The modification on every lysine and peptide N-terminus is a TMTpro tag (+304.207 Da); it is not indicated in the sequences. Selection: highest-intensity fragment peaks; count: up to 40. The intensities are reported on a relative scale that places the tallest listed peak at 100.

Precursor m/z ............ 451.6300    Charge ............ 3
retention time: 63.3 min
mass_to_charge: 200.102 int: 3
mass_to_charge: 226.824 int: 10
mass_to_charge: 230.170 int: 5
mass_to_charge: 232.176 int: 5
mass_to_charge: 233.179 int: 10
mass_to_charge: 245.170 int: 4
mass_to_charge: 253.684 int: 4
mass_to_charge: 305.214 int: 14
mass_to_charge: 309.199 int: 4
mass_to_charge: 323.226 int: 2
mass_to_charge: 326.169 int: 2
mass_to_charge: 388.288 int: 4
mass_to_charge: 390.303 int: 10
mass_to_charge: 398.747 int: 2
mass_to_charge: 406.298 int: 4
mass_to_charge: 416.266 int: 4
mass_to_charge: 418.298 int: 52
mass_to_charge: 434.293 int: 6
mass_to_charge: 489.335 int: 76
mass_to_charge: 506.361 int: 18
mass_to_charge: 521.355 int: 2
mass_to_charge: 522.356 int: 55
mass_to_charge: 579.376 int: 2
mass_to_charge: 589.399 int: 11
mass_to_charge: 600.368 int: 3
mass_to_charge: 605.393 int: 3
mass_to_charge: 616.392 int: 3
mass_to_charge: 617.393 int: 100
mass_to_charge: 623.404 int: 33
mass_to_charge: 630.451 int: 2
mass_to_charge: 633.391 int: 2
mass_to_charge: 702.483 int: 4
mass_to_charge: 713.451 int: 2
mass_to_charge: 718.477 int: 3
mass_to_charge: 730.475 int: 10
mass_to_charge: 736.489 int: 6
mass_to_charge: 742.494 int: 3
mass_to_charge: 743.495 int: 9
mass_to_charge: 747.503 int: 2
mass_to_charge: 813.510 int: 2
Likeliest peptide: LAQLTAK
Estimated probability: 99%
Calculated monoisotopic mass: 1351.8684 Da | Mass error: -0.2 ppm | Share of listed intensity explained: 79% | Bond coverage: 5 of 6 | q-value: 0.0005 | Precursor neutral mass: 1351.868 Da | Residues whose order the peaks leave open: A6-K7
Fragment ions: 200.102 is internal-AQ, 305.214 is whole tag, 390.303 is a1, 418.298 is b1, 434.293 is y1-17, 489.335 is b2, 522.356 is y2, 589.399 is a3, 600.368 is b3-17, 605.393 is y3-18, 617.393 is b3, 623.404 is y3, 702.483 is a4, 713.451 is b4-17, 718.477 is y4-18, 730.475 is b4, 736.489 is y4, 813.510 is b5-18

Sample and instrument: The protease used was trypsin. The instrument in this experiment was Orbitrap Fusion Lumos.